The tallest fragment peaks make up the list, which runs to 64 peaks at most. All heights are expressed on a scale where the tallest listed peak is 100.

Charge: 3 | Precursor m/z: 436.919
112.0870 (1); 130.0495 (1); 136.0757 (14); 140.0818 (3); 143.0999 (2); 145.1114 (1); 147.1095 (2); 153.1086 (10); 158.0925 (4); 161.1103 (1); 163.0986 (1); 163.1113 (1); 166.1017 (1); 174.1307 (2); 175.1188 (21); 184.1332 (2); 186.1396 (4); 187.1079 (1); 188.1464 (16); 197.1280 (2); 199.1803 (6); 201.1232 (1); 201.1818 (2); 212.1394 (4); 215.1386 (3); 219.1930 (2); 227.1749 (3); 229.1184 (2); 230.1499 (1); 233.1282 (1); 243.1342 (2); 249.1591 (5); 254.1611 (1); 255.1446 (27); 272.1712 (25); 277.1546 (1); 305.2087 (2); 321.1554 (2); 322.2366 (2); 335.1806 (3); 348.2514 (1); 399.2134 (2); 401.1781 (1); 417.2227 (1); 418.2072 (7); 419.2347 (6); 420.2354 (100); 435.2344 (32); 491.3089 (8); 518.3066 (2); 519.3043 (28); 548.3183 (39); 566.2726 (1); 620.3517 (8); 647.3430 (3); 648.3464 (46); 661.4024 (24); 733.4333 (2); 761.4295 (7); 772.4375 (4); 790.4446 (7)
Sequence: (itraq8)-DVELLYPR, secure, 99%
Calculated mass: 1307.7392 Da
Bond coverage: 7 of 7
Source protein: Inter-alpha-trypsin inhibitor heavy chain H1 (ITIH1, Q0VCM5)
Taxon: Bos taurus
Measured neutral mass: 1307.735 Da
Order taken from the database: none
Fragment annotation: {"112.0870": "imm. R-NH3", "136.0757": "imm. Y", "158.0925": "y1-NH3+", "175.1188": "y1+", "199.1803": "int(LL-CO)", "201.1232": "int(VE-CO)", "215.1386": "int(EL-CO)", "227.1749": "int(LL)", "229.1184": "int(VE)", "243.1342": "int(EL)", "249.1591": "int(LY-CO)", "254.1611": "y2-H2O+", "255.1446": "y2-NH3+", "272.1712": "y2+", "277.1546": "int(LY)", "417.2227": "y3-H2O+", "418.2072": "y3-NH3+", "420.2354": "b1+", "435.2344": "y3+", "491.3089": "a2+", "519.3043": "b2+", "548.3183": "y4+", "620.3517": "a3+", "648.3464": "b3+", "661.4024": "y5+", "733.4333": "a4+", "761.4295": "b4+", "772.4375": "y6-H2O+", "790.4446": "y6+"}

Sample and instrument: Sample species: Bos taurus. Experimental condition: material: serum; extract: abundant protein depletion (ProteoMiner), tryptic peptides. Digest: trypsin. Peptides were fragmented with HCD and the spectra were recorded on LTQ Orbitrap.